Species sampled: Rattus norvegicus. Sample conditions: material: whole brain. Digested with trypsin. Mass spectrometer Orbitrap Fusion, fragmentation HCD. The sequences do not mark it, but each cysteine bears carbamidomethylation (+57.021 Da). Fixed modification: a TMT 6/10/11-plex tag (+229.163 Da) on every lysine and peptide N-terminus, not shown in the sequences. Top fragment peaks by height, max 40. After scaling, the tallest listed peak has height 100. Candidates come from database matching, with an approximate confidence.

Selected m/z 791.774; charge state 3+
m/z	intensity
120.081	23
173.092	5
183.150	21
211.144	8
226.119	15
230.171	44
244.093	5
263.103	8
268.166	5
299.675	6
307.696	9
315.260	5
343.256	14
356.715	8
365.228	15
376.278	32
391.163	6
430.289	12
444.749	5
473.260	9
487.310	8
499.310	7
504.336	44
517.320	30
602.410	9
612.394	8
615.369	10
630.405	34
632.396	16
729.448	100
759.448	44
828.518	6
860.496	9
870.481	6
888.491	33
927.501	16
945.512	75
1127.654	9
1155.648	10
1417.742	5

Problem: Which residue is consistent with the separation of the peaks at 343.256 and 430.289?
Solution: The gap equals 87.033 and corresponds to serine (S), which has a residue mass of 87.032.

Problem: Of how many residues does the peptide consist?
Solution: The peptide has 17 residues.

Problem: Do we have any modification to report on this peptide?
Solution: None to report.

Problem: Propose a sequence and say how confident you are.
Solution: LSSIEEGPLFDQVPQQK
Certainty: 0.99

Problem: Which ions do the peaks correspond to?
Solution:
y1 376.278
y2 504.336
y3 632.396
y4 729.448
y4++ 365.228
y5 828.518
b1 343.256
b2 430.289
b3 517.320
b4 630.405
b5 759.448
b6 888.491
b7 945.512
b9 1155.648
b11 1417.742
y2-NH3 487.310
y3-NH3 615.369
y4-NH3++ 356.715
b3-H2O 499.310
b4-H2O 612.394
b6-H2O 870.481
b7-H2O 927.501
a1 315.260
a4 602.410
a6 860.496
a9 1127.654
internal-PL-CO 183.150
internal-PL 211.144
internal-PQ 226.119
internal-DQ 244.093
internal-FD 263.103
internal-GPL 268.166
internal-FDQ 391.163
F immonium 120.081
cleaved tag 230.171

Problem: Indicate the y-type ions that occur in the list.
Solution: y1, y2, y3, y4 and y5.